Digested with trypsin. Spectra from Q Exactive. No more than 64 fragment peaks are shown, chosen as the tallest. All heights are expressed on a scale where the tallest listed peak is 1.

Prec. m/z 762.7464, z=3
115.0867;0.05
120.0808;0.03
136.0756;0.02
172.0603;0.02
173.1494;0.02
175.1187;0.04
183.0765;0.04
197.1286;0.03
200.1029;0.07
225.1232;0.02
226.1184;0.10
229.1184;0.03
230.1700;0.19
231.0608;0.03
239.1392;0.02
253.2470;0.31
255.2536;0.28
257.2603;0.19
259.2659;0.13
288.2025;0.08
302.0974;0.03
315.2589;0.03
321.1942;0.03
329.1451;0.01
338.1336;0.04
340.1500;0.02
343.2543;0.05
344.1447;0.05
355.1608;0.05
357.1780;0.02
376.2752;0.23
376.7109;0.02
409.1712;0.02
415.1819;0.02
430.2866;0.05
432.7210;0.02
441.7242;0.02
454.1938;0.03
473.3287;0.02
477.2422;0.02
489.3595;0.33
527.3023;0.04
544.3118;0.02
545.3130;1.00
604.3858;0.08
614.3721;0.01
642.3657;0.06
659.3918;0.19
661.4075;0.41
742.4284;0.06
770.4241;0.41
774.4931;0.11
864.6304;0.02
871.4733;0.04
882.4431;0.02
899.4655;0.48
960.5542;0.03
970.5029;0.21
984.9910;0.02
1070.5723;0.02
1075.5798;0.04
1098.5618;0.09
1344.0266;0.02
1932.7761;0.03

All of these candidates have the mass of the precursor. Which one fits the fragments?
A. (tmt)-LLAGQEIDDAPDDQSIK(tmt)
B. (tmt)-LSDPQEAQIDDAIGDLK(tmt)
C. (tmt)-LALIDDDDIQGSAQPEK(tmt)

B ((tmt)-LSDPQEAQIDDAIGDLK(tmt)).

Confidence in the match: 0.99
Peaks accounted for:
internal-AQ	200.10
internal-PQ	226.12
internal-ID	229.12
tag ion	230.17
internal-DD	231.06
internal-DDA	302.10
a1	315.26
internal-QEA	329.15
b1	343.25
internal-IDD	344.14
internal-PQE	355.16
internal-QID	357.18
y1	376.28
internal-IDDA	415.18
b2	430.29
y2	489.36
b3-H2O	527.30
b3	545.31
y3	604.39
a4	614.37
b4	642.37
y4	661.41
a5	742.43
b5	770.42
y5	774.49
a6	871.47
b6-NH3	882.44
b6	899.47
y7	960.55
b7	970.50
a8	1070.57
y8	1075.58
b8	1098.56